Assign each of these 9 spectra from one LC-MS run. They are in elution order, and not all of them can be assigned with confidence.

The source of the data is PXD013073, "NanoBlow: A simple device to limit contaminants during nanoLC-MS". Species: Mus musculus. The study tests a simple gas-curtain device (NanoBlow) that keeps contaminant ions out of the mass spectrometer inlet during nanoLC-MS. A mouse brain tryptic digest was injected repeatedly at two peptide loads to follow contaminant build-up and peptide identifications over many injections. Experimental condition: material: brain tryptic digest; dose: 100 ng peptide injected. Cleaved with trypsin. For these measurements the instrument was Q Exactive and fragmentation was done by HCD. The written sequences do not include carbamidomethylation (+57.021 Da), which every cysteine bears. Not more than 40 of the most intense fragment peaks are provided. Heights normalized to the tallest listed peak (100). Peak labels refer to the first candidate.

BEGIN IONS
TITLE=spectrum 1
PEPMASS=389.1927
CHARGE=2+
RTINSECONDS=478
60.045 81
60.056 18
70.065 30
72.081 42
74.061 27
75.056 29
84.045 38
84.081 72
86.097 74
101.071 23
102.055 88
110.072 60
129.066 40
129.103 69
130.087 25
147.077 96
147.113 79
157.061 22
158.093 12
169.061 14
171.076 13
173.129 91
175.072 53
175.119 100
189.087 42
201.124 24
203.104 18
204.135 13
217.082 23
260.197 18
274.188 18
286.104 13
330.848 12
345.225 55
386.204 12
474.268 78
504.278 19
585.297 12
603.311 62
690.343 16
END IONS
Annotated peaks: 175.119 is y(1) | 274.188 is y(2) | 345.225 is y(3) | 474.268 is y(4) | 603.311 is y(5) | 690.343 is y(6) | 175.072 is b(2) | 158.093 is y(1)-NH3 | 585.297 is y(5)-H2O | 157.061 is b(2)-H2O | 286.104 is b(3)-H2O | 60.045 is a(1) | 147.077 is a(2) | 189.087 is SE-CO internal | 217.082 is SE internal | 72.081 is Imm-V | 84.045 is Imm-E-H2O | 102.055 is Imm-E
Peptide call: SSEEAVR
Estimated confidence: confident
Bonds covered: 6 of 6 | Neutral mass: 776.371 Da

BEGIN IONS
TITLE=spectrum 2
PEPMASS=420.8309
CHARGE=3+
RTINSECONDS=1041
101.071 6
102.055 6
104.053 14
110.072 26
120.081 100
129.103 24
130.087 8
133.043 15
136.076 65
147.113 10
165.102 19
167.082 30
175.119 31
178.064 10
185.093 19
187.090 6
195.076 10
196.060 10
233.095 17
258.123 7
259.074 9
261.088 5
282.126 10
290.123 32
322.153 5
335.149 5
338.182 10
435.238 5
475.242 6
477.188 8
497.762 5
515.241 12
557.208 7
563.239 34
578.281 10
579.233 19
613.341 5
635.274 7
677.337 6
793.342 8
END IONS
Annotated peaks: 175.119 is y(1) | 338.182 is y(2) | 475.242 is y(3) | 635.274 is y(4) | 793.342 is y(6) | 477.188 is y(7)^2 | 557.208 is y(8)^2 | 110.072 is Imm-H | 120.081 is Imm-F | 133.043 is Imm-C(cam) | 136.076 is Imm-Y
Peptide call: FCCGTCHYR
Estimated confidence: confident
Bonds covered: 7 of 8 | Protein match: Protein shisa-7 (Shisa7, Q8C3Q5) | Protein's organism: Mus musculus | Neutral mass: 1259.471 Da

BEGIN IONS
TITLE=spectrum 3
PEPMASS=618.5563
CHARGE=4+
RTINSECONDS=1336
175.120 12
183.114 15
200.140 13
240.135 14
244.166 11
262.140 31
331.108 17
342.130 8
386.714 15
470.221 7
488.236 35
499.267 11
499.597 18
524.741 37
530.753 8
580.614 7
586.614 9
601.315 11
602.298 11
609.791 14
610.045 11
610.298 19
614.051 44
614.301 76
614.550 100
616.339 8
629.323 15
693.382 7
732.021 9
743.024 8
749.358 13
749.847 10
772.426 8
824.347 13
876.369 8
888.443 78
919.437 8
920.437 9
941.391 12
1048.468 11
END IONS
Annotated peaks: 262.140 is y(2) | 488.236 is y(4) | 616.339 is y(5) | 772.426 is y(7) | 386.714 is y(7)^2 | 629.323 is y(11)^2 | 586.614 is y(15)^3 | 470.221 is y(4)-H2O | 941.391 is b(8)-NH3 | 919.437 is b(16)-H2O^2 | 200.140 is a(2) | 614.051 is precursor-H2O^4 | 614.301 is precursor-NH3^4 | 342.130 is PED internal | 614.550 is precursor-NH3^4 iso1
Peptide call: QVEKNDEDQKIEQDGVKPEDK
Estimated confidence: fairly confident
Bonds covered: 6 of 20 | Protein match: Neuromodulin (Gap43, P06837) | Protein's organism: Mus musculus | Neutral mass: 2470.196 Da

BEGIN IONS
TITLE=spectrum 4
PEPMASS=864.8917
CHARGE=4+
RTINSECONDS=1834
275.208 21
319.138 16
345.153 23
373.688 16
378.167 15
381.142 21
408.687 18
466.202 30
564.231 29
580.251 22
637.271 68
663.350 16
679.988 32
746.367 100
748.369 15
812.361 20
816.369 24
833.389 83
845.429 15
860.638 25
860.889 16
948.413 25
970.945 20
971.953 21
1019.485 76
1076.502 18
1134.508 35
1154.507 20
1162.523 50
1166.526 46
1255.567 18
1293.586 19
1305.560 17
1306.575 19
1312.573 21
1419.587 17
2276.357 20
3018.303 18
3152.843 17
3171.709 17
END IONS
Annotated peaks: 275.208 is y(2) | 746.367 is y(7) | 373.688 is y(7)^2 | 845.429 is y(8) | 970.945 is y(20)^2 | 1019.485 is y(21)^2 | 679.988 is y(21)^3 | 1076.502 is y(22)^2 | 1162.523 is y(24)^2 | 1312.573 is y(27)^2 | 466.202 is b(4) | 580.251 is b(5) | 637.271 is b(6) | 319.138 is b(6)^2 | 833.389 is b(8) | 948.413 is b(9) | 1305.560 is b(13) | 1419.587 is b(14) | 1306.575 is b(27)^2 | 816.369 is b(8)-NH3 | 408.687 is b(8)-NH3^2 | 1154.507 is b(24)-NH3^2 | 860.638 is precursor-NH3^4 | 860.889 is precursor-NH3^4 iso1
Peptide call: HAEQNGPVDGQGDNPGSQAAEHGADTAVPSDGDKK
Estimated confidence: fairly confident
Bonds covered: 12 of 34 | Protein match: Heat shock 70 kDa protein 4 (Hspa4, Q61316) | Protein's organism: Mus musculus | Neutral mass: 3455.538 Da

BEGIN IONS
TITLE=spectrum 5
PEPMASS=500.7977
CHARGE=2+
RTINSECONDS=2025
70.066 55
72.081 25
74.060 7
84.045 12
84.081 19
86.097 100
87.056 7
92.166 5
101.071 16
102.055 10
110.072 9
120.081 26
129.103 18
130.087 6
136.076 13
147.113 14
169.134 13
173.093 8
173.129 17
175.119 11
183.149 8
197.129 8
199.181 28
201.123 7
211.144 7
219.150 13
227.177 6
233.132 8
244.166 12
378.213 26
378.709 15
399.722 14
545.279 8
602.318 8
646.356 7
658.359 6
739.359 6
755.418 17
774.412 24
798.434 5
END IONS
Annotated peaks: 175.119 is y(1) | 646.356 is y(5) | 774.412 is y(6) | 227.177 is b(2) | 378.709 is y(6)-H2O^2 | 199.181 is a(2) | 74.060 is Imm-T | 84.045 is Imm-E-H2O | 86.097 is Imm-L/I | 101.071 is Imm-Q | 102.055 is Imm-E
Peptide call: LLQEQTLR
Estimated confidence: tentative
Neutral mass: 999.581 Da

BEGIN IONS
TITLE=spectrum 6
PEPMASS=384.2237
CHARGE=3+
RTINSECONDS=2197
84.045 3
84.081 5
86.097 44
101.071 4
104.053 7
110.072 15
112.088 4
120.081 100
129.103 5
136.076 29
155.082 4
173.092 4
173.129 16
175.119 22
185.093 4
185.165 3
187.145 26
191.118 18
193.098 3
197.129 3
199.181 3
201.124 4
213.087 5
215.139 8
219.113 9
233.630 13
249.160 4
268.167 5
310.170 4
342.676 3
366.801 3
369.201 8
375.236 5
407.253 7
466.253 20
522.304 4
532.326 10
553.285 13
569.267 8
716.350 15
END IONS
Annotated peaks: 175.119 is y(1) | 532.326 is y(4) | 407.253 is b(3) | 310.170 is b(5)^2 | 185.093 is PD-CO internal | 213.087 is PD internal | 86.097 is Imm-L/I | 110.072 is Imm-H | 112.088 is Imm-R-NH3 | 120.081 is Imm-F
Peptide call: RLHPDPFLR
Estimated confidence: fairly confident
Bonds covered: 3 of 8 | Protein match: DmX-like protein 2 (Dmxl2, Q8BPN8) | Protein's organism: Mus musculus | Neutral mass: 1149.649 Da

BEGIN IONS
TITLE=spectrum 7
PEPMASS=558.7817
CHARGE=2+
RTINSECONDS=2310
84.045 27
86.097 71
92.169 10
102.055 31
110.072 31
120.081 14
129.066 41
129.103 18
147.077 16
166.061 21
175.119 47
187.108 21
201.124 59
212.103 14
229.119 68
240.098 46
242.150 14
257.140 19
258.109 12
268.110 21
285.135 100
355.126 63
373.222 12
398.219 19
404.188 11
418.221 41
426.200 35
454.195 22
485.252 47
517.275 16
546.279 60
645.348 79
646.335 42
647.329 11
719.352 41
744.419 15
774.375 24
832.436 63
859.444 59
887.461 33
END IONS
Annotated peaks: 175.119 is y(1) | 418.221 is y(3) | 546.279 is y(4) | 645.348 is y(5) | 744.419 is y(6) | 859.444 is y(7) | 258.109 is b(2) | 485.252 is y(8)-H2O^2 | 240.098 is b(2)-H2O | 355.126 is b(3)-H2O | 454.195 is b(4)-H2O | 102.055 is a(1) | 84.045 is Imm-E-H2O
Peptide call: EQDVVQGWR
Estimated confidence: confident
Bonds covered: 6 of 8 | Protein match: Microtubule-associated protein 1A (Map1a, Q9QYR6) | Protein's organism: Mus musculus | Neutral mass: 1115.549 Da

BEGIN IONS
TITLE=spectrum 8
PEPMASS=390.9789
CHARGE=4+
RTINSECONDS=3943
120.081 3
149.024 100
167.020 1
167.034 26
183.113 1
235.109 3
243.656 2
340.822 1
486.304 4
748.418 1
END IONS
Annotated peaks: 486.304 is y(4) | 243.656 is y(4)^2 | 120.081 is Imm-F
Peptide call: LDFLRPFSVPNKK
Estimated confidence: tentative
Neutral mass: 1559.886 Da

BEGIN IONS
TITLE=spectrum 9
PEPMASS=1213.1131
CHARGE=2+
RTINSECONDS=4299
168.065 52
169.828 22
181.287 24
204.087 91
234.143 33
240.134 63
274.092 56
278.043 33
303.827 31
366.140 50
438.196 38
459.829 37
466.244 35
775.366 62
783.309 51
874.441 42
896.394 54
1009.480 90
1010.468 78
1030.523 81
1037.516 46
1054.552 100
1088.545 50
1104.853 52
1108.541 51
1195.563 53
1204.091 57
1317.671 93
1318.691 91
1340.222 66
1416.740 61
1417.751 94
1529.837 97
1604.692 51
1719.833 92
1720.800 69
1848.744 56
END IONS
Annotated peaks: 775.366 is y(7) | 874.441 is y(8) | 1030.523 is y(10) | 1317.671 is y(13) | 1416.740 is y(14) | 1529.837 is y(15) | 1054.552 is y(20)^2 | 783.309 is b(7) | 896.394 is b(8) | 1009.480 is b(9) | 1108.541 is b(10) | 1195.563 is b(11) | 1204.091 is precursor-H2O^2 | 1417.751 is y(14) iso1
Peptide call: STEPCAHLLVSSIGVVGTAEQNR
Estimated confidence: fairly confident
Bonds covered: 9 of 22 | Neutral mass: 2424.212 Da